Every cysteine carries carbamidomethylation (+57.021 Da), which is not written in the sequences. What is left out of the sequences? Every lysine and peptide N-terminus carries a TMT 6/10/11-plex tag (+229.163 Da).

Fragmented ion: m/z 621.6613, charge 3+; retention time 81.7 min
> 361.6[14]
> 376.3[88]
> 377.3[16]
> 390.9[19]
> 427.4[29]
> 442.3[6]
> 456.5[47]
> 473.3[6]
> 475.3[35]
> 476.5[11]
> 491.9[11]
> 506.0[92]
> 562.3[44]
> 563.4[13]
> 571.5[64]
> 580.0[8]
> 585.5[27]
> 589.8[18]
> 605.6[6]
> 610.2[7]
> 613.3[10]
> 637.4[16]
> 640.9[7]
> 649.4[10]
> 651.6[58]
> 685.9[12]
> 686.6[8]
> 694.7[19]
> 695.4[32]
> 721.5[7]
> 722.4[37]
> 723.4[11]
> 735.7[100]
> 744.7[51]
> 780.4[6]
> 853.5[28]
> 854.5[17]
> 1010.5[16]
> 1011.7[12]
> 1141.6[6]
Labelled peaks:
b8 2+	506.0
y1	376.3
b9 2+	571.5
b10 2+	651.6
b12 2+	744.7
b7 2+	456.5
y3	562.3
y4	722.4
y2	475.3
y5 2+	427.4
y5	853.5
b11 2+	694.7
b6 2+	390.9
y5 isotope	854.5
y1 isotope	377.3
a5	637.4
b8	1010.5
y4 2+	361.6
y3 isotope	563.4
b8 isotope	1011.7
b11-H2O 2+	685.9
y2 isotope	476.5
y4 isotope	723.4
b6	780.4
b9	1141.6
Proposed sequence: HAAVGDMVMCSVK
Reliability: secure, 99%
Modified residues: only the fixed ones
Precursor mass error: +0.1 ppm
Backbone bonds with an ion: 7 of 12
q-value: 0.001
Species: Paratrimastix pyriformis
Measured neutral mass: 1861.962 Da
Order not shown by the fragments: H1-D6

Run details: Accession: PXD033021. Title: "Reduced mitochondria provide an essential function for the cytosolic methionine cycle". The biological source of the sample is Paratrimastix pyriformis. Proteins were subjected to digestion with trypsin. These are CID spectra acquired on Orbitrap Fusion. Expect fragment mass errors of up to 0.5 m/z.